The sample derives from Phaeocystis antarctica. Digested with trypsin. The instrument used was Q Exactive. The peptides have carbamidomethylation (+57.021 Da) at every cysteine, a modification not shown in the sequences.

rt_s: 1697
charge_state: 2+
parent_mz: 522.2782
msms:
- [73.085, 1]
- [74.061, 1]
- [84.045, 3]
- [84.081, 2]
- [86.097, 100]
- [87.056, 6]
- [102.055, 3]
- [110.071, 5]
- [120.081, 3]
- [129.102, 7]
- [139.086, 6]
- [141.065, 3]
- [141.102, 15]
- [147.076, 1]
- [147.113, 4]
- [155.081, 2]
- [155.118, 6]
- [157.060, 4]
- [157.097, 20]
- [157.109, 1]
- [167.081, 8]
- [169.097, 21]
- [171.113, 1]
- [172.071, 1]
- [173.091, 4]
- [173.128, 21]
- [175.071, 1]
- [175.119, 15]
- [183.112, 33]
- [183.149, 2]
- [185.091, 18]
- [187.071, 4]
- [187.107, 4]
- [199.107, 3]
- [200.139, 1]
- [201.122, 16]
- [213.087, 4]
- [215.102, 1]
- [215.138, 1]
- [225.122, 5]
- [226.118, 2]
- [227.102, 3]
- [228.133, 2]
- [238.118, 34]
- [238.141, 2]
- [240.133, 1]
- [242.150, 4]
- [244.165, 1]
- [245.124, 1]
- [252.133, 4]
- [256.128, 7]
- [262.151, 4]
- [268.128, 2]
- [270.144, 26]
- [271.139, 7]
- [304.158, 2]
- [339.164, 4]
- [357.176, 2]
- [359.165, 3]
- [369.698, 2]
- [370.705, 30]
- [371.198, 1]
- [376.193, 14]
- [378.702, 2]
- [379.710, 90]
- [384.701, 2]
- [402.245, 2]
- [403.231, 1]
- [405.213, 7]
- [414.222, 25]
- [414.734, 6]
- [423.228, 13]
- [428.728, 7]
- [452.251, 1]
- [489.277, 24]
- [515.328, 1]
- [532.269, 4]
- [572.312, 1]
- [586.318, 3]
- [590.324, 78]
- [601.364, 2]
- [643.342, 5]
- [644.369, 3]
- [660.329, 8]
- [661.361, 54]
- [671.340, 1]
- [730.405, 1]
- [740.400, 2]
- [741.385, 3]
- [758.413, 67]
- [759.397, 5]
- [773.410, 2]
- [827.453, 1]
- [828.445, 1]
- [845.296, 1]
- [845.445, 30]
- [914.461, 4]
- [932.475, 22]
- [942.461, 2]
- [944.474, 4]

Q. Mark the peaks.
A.
86.10 → imm(L/I)
157.10 → b2
175.12 → y1
660.33 → y5
129.10 → a2
271.14 → b3
87.06 → imm(N)
139.09 → b2-H2O
532.27 → y4
944.47 → y8
84.05 → imm(E-H2O)
102.06 → imm(E)
378.70 → y6-NH3^2
773.41 → y6
740.40 → b7
304.16 → y2
403.23 → y3
157.11 → y1-H2O

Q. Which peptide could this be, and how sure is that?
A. VGNLQEVER
P(correct): 99%

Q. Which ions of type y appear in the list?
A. y1, y2, y3, y4, y5, y6 and y8.